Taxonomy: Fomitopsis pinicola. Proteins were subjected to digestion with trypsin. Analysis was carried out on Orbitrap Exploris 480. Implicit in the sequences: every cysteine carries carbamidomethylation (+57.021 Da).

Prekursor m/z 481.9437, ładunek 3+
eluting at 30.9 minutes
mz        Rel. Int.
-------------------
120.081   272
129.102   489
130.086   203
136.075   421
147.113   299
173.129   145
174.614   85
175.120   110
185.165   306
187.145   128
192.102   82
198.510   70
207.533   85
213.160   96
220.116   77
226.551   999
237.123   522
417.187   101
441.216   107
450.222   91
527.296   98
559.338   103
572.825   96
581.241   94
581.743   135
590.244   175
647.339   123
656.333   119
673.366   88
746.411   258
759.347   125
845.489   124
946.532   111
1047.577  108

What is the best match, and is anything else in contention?
VLSPTTVVEQSKR 99%

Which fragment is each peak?
y1 (175.12) | a2 (185.17) | b2 (213.16) | y10++ (572.83) | y5 (647.34) | y6 (746.41) | y7 (845.49) | y8 (946.53) | y9 (1047.58)

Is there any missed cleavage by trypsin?
The number of missed sites is 1: after K12.

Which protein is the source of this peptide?
Ribose-5-phosphate isomerase (FOMPIDRAFT_39757, S8F5X7, Fomitopsis schrenkii), residues 9 to 21.

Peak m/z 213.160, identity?
The peak at m/z 213.160 belongs to b2, i.e. the first 2 residues (VL), charge 1+.